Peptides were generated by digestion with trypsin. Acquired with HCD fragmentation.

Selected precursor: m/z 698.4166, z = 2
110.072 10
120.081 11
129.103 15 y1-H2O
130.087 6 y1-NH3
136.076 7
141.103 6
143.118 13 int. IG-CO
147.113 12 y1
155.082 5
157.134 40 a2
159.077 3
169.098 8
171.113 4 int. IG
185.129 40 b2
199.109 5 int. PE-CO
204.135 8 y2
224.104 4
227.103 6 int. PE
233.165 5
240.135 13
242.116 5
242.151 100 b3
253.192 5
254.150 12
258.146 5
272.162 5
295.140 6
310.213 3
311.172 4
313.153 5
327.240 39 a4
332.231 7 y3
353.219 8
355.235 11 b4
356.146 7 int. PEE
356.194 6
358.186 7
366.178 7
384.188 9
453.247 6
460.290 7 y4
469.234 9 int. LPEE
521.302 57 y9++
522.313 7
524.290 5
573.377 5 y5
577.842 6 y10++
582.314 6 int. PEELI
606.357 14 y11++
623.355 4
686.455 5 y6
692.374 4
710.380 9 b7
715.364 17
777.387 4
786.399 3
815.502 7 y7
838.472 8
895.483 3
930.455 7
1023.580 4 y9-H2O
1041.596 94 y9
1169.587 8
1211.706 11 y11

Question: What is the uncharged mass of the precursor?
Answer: The neutral mass is 1394.819 Da, from (m/z − 1.00728) × 2.

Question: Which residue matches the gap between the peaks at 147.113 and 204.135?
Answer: With a residue mass of 57.021, glycine (G) matches the gap of 57.022.

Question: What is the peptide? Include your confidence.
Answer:
* AIGLPEELIQKGK: 99%